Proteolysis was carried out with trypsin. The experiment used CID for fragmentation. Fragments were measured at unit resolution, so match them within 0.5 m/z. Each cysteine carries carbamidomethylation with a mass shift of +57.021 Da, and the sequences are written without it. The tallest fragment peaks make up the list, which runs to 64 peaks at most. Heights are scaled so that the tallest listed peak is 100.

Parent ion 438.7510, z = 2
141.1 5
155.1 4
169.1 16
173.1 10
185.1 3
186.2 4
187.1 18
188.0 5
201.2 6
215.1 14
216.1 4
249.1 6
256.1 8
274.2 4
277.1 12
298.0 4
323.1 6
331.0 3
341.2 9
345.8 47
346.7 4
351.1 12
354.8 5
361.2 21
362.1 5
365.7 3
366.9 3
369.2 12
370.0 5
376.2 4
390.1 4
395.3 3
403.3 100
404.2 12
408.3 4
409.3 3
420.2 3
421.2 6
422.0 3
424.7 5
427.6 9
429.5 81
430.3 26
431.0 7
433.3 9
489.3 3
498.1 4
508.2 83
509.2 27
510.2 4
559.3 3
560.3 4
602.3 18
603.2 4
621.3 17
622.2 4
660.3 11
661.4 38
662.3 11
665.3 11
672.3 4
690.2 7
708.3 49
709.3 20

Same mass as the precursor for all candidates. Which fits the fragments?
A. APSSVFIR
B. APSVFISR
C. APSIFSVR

C, namely APSIFSVR.

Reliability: 0.99
Peaks accounted for: 274.2 [y2] | 361.2 [y3] | 508.2 [y4] | 621.3 [y5] | 708.3 [y6] | 403.3 [y7^2] | 169.1 [b2] | 256.1 [b3] | 369.2 [b4] | 690.2 [y6-H2O] | 345.8 [y6-H2O^2] | 351.1 [b4-H2O] | 141.1 [a2] | 429.5 [prec-H2O^2] | 362.1 [y3 M+1] | 509.2 [y4 M+1] | 622.2 [y5 M+1] | 709.3 [y6 M+1]